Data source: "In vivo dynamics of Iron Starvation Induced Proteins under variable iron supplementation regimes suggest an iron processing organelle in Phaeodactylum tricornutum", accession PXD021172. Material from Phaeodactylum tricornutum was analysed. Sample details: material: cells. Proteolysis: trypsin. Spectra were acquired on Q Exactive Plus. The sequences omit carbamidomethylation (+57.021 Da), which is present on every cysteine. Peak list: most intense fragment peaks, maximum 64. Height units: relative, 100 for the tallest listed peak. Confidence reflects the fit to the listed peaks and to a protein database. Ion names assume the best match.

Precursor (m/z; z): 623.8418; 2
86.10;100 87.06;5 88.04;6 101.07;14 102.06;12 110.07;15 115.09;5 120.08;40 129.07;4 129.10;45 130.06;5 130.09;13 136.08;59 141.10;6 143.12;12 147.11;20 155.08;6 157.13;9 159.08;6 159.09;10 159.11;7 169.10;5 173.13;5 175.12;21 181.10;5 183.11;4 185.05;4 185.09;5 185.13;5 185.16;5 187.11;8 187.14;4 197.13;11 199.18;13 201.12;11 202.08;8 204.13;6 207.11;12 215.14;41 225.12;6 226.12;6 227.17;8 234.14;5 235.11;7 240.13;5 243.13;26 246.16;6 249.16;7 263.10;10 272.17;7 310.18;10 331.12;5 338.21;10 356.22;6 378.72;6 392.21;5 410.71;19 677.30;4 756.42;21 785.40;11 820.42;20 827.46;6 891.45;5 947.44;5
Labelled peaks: 147.11 is y1 +K, 234.14 is y2 +S, 392.21 is y4 +GT, 820.42 is y8, 410.71 is y8^2+, 891.45 is y9 +A, 243.13 is b2 +EI, 356.22 is b3 +L, 129.10 is y1-H2O, 130.09 is y1-NH3, 756.42 is y8-CH4SO, 378.72 is y8-CH4SO^2+, 827.46 is y9-CH4SO, 225.12 is b2-H2O, 338.21 is b3-H2O, 102.06 is a1, 215.14 is a2, 86.10 is immonium L/I
Assignment: EILAPM[Oxidation]ALGTSK, near certain, 99%
Chemical formula: C54H95N13O18S | Precursor mass error: +4.1 ppm | Share of listed intensity explained: 46% | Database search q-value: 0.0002 | Protein match: PDZ domain-containing protein (PTTT1_LOCUS6723, A0A8J9WZH8) | Organism: Phaeodactylum tricornutum | Order not fixed by the main ion series: E1-I2, P5-L8, G9-T10